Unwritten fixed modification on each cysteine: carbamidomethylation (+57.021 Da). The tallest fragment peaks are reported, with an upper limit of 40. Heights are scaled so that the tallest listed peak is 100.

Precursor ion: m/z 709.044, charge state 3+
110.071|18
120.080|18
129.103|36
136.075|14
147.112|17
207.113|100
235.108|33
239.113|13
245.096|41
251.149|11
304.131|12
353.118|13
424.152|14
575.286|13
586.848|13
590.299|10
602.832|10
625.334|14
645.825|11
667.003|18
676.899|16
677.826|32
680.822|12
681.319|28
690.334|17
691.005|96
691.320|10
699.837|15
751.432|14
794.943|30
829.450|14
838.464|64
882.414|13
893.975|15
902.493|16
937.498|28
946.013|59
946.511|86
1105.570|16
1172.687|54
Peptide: SFSQSSALIVHQRIHTGEK
Conf.: 0.90
Modifications: none
Calculated monoisotopic mass: 2124.1076 Da
Bond coverage: 8 of 18
Marked peaks:
110.071|18 "imm. H"
120.080|18 "imm. F"
129.103|36 "y1-18"
136.075|14 "?"
147.112|17 "y1"
207.113|100 "a2"
235.108|33 "b2"
239.113|13 "int. HT"
245.096|41 "?"
251.149|11 "int. IH"
304.131|12 "b3-18"
353.118|13 "?"
424.152|14 "?"
575.286|13 "?"
586.848|13 "?"
590.299|10 "?"
602.832|10 "y10^2"
625.334|14 "?"
645.825|11 "?"
667.003|18 "?"
676.899|16 "?"
677.826|32 "?"
680.822|12 "?"
681.319|28 "?"
690.334|17 "?"
691.005|96 "?"
691.320|10 "?"
699.837|15 "?"
751.432|14 "y13^2"
794.943|30 "y14^2"
829.450|14 "y15-18^2"
838.464|64 "y15^2"
882.414|13 "?"
893.975|15 "y16-17^2"
902.493|16 "y16^2"
937.498|28 "y17-17^2"
946.013|59 "y17^2"
946.511|86 "y17^2 M+1"
1105.570|16 "y9"
1172.687|54 "?"

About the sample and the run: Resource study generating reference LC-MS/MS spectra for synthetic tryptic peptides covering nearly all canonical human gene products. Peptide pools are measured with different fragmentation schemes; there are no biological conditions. Experimental condition: run type: standard. The fragmentation method was HCD. Origin: chemical peptide synthesis.